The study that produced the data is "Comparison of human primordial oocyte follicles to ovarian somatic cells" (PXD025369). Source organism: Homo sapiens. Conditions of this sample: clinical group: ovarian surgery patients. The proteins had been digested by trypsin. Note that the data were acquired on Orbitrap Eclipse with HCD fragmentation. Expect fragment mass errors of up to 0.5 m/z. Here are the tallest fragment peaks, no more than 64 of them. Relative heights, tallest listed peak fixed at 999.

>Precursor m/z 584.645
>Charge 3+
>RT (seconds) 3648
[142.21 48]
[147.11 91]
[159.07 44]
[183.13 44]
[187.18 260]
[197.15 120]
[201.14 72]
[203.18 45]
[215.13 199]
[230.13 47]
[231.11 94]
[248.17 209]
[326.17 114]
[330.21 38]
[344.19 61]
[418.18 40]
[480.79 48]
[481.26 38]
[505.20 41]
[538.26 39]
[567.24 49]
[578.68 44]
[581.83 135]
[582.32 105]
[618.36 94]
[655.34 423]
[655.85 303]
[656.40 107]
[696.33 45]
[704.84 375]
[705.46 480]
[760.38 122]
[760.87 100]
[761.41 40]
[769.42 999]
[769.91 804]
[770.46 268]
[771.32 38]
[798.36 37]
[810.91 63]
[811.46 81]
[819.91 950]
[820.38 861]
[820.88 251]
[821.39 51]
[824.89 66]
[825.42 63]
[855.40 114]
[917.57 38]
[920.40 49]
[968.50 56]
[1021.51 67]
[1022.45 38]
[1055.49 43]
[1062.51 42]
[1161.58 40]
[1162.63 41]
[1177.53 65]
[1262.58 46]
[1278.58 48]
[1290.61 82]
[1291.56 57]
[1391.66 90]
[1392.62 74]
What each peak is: y14++ 769.42, y15++ 819.91, y12++ 655.34, y13++ 704.84, a2 187.18, y2 248.17, b2 215.13, y11++ 581.83, y14-H2O++ 760.38, b2-H2O 197.15, b3-H2O 326.17, y2-NH3 231.11, y6 618.36, y1 147.11, b13 1391.66, b13 isotope 1392.62, y15-H2O++ 810.91, y9++ 480.79, y2-H2O 230.13, p-H2O+++ 578.68, y11 1162.63, y5 505.20, y4 418.18, y10++ 538.26
Best candidate: ITEVFSDRADLSGITK [0.99]
Molecular formula: C76H126N20O27 | Monoisotopic mass: 1750.9101 Da | Explained intensity: 49% | Cleavages seen: 13 of 15 | Observed mass: 1750.913 Da | Cleavage: one end was not made by the enzyme | Order not fixed by the main ion series: R8-D10